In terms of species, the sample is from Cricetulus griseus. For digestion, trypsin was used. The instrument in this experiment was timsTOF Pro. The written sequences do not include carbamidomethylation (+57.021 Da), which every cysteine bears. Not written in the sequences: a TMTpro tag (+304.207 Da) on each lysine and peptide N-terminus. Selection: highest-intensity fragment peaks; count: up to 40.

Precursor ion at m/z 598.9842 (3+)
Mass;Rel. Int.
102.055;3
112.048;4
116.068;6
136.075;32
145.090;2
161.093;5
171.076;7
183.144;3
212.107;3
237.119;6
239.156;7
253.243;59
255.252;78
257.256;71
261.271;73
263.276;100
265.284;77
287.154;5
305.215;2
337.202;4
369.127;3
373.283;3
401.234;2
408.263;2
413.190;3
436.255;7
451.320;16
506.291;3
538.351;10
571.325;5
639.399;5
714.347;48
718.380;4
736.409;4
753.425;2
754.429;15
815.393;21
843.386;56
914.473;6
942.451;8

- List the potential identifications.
  MYDEVVDTSK
How sure: near certain, 99%
Could also be: nothing close

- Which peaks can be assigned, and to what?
  y1 at 451.320; y2 at 538.351; y3 at 639.399; y4 at 754.429; b1 at 436.255; b3 at 714.347; b4 at 843.386; b5 at 942.451; y4-H2O at 736.409; a1 at 408.263; a2 at 571.325; a4 at 815.393; immonium E at 102.055; immonium Y at 136.075; whole tag at 305.215